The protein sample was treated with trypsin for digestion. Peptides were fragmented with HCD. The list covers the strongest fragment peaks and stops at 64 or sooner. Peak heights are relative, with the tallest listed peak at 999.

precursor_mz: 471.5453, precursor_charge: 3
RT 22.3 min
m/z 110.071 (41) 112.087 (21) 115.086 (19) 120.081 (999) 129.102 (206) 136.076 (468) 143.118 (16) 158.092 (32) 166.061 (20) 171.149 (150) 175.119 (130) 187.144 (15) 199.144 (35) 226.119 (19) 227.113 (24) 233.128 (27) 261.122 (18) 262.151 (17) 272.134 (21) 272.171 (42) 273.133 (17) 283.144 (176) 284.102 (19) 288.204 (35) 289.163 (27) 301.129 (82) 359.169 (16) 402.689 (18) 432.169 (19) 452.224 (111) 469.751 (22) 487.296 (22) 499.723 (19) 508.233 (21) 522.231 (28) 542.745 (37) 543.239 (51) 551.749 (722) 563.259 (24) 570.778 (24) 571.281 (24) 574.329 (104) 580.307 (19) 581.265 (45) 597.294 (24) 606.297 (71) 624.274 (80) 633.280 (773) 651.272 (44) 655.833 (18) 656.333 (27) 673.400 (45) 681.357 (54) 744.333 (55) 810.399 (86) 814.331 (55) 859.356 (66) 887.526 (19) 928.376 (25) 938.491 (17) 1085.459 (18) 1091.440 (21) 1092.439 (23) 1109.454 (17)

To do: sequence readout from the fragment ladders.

The precursor at m/z 471.5453 with charge 3+ has a neutral mass of 1411.614 Da.

With water plus a proton (19.018) as the starting point, the y ladder from the C-terminus reads:
y1 175.119: +156.101 = R
y2 289.163: +114.044 = N
y3 452.224: +163.061 = Y
y4 581.265: +129.041 = E
y5 744.333: +163.068 = Y
y6 859.356: +115.023 = D
Subtract the last y ion from the whole peptide (MH+): 553.27 = an unresolved gap

Sequence with mass gaps: [553.27]DYEYNR.

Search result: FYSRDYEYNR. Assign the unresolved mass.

Gap 553.27 -> FYSR (553.265)
The peptide's calculated mass is 1411.616 Da.

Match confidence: 0.99
Ions assigned:
- y1, 175.12
- y2, 289.16
- y3, 452.22
- y4, 581.27
- y5, 744.33
- y6, 859.36
- y7 2+, 508.23
- y8 2+, 551.75
- y9 2+, 633.28
- y1-NH3, 158.09
- y2-NH3, 272.13
- y4-H2O, 563.26
- y7-NH3 2+, 499.72
- y8-NH3, 1085.46
- y8-H2O 2+, 542.75
- y8-NH3 2+, 543.24
- y9-H2O 2+, 624.27
- a2, 283.14
- int. SRD, 359.17
- int. YSRD, 522.23
- Imm-R-NH3, 112.09
- Imm-F, 120.08
- Imm-Y, 136.08